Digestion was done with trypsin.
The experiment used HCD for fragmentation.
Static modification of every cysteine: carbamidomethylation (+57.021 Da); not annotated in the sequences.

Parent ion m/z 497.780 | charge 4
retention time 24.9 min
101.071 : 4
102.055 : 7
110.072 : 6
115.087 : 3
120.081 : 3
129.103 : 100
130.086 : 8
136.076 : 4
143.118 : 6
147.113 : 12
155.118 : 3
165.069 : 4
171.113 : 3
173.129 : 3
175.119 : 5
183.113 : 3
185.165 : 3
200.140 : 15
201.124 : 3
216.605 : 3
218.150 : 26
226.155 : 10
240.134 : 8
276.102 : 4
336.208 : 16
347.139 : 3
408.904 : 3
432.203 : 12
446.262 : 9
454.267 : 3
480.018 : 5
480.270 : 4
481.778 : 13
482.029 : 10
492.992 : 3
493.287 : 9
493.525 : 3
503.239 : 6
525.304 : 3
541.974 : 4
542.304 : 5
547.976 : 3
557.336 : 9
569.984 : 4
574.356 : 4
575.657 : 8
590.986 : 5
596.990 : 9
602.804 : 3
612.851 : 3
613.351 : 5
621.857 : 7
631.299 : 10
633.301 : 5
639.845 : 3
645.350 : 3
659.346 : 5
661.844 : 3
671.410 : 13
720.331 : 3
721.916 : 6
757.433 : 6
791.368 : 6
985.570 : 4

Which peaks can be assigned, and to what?
- 147.113: y1
- 218.150: y2
- 446.262: y4
- 574.356: y5
- 671.410: y6
- 336.208: y6++
- 985.570: y10
- 493.287: y10++
- 557.336: y11++
- 621.857: y12++
- 721.916: y14++
- 757.433: y15++
- 596.990: y17+++
- 480.018: y18++++
- 200.140: b2
- 633.301: b6
- 602.804: b12++
- 659.346: b13++
- 547.976: b16+++
- 590.986: b17+++
- 129.103: y1-H2O
- 130.086: y1-NH3
- 201.124: y2-NH3
- 612.851: y12-H2O++
- 183.113: b2-NH3
- 481.778: precursor-CH4SO++++
- 493.525: precursor-NH3++++
- 347.139: M(+15.99)QA internal
- 454.267: PKVE internal
- 525.304: PKVEA internal
- 101.071: Q immonium
- 102.055: E immonium
- 480.270: y18++++ isotope
- 482.029: precursor-CH4SO++++ isotope

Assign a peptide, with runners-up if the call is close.
AKM(+15.99)QASIEKGGSLPKVEAK
Estimated confidence: probable